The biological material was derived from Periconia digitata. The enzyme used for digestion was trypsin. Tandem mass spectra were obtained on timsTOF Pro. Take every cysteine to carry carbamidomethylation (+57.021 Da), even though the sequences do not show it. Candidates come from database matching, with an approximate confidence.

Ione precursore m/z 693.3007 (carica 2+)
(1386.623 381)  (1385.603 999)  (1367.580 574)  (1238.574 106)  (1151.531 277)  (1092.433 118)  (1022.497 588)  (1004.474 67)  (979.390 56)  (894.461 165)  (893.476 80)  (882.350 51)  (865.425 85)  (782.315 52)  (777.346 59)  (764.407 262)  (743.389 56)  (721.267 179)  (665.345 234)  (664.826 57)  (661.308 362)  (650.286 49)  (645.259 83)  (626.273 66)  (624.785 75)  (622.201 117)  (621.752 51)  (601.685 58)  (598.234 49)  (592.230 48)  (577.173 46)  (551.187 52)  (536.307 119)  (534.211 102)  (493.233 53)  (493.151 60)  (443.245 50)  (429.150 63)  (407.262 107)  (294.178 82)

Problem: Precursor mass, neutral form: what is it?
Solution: With 1.00728 as the proton mass, (m/z − 1.00728) × 2 = 1384.587 Da.

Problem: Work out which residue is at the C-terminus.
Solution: Lysine, written K.

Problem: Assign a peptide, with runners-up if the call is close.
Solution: M(+15.99)SEEEVEELFK, probability 99%

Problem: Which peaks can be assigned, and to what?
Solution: 1385.603 (parent); 1022.497 (y8); 661.308 (parent-CH4SO++); 1151.531 (y9); 764.407 (y6); 665.345 (y5); 721.267 (b6); 536.307 (y4); 1092.433 (b9); 622.201 (b5); 407.262 (y3); 1238.574 (y10); 294.178 (y2); 893.476 (y7); 1004.474 (y8-H2O); 493.151 (b4)

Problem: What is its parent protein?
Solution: Calmodulin (PDIGIT_LOCUS8672, A0A9W4UFP1), residues 108 to 118.

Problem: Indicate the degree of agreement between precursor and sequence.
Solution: By calculation the m/z is 693.3107, which means an error of -14.4 ppm.